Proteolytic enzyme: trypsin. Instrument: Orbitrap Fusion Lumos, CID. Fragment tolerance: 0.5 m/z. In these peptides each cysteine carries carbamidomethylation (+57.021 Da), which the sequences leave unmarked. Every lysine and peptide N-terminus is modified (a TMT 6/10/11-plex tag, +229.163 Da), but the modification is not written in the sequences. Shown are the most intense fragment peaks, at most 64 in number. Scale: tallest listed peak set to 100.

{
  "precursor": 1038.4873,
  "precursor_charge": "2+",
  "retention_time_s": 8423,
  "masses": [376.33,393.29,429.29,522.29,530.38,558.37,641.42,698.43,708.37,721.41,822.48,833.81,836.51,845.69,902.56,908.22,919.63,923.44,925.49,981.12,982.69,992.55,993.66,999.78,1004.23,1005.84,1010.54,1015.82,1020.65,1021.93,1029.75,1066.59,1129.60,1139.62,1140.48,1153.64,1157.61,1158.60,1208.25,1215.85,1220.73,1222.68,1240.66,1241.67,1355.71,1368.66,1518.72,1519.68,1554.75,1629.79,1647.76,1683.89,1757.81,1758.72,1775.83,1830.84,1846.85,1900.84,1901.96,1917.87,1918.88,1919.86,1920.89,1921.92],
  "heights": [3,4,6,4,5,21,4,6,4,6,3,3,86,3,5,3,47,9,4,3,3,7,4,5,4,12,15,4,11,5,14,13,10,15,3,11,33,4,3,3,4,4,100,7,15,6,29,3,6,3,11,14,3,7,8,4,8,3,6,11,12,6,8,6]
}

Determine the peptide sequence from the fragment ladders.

The neutral mass is 2074.960 Da for the 2+ precursor at m/z 1038.4873.

y series from the C-terminal end, starting value H2O + H+ (19.018):
y? 393.29: +374.27 = a stretch that the mass alone does not identify
y? 522.29: +129.00 = E
y? 708.37: +186.08 = W
y? 822.48: +114.11 = N
y? 919.63: +97.15 = P
y? 1066.59: +146.96 = F
y? 1153.64: +87.05 = S
y? 1240.66: +87.02 = S
y? 1355.71: +115.05 = D
y? 1518.72: +163.01 = Y
y? 1647.76: +129.04 = E
y? 1775.83: +128.07 = Q
From the last y ion to the whole peptide (MH+): 300.14 = A with the terminal +229.16

b ladder (N-terminus first), start = proton (1.007):
b2 429.29: +428.28 = a gap (could be A + Q, after taking off the terminal +229.16, in either order)
b3 558.37: +129.08 = E
b4 721.41: +163.04 = Y
b5 836.51: +115.10 = D
b6 923.44: +86.93 = S
b7 1010.54: +87.10 = S
b8 1157.61: +147.07 = F
b10 1368.66: +211.05 = a gap (could be N + P, in either order)
b11 1554.75: +186.09 = W
b12 1683.89: +129.14 = E
b13 1830.84: +146.95 = F
b14 1901.96: +71.12 = A
Difference between MH+ less water and the last b ion: 156.00 = R

Matched peptide: AQEYDSSFPNWEFAR. Calculated mass: 2074.959 Da.

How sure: 99%
Fragment annotation: 393.29 y3, 522.29 y4, 708.37 y5, 822.48 y6, 919.63 y7, 1066.59 y8, 1153.64 y9, 1240.66 y10, 1355.71 y11, 1518.72 y12, 1647.76 y13, 1775.83 y14, 429.29 b2, 558.37 b3, 721.41 b4, 836.51 b5, 923.44 b6, 1010.54 b7, 1157.61 b8, 1368.66 b10, 1554.75 b11, 1683.89 b12, 1830.84 b13, 1901.96 b14, 376.33 y3-17, 902.56 y7-17, 1222.68 y10-18, 1629.79 y13-18, 1757.81 y14-18, 1758.72 y14-17, 992.55 b7-18, 1139.62 b8-18, 530.38 a3, 1129.60 a8, 1029.75 precursor-18(2+), 1158.60 b8 iso1, 1241.67 y10 iso1, 1519.68 y12 iso1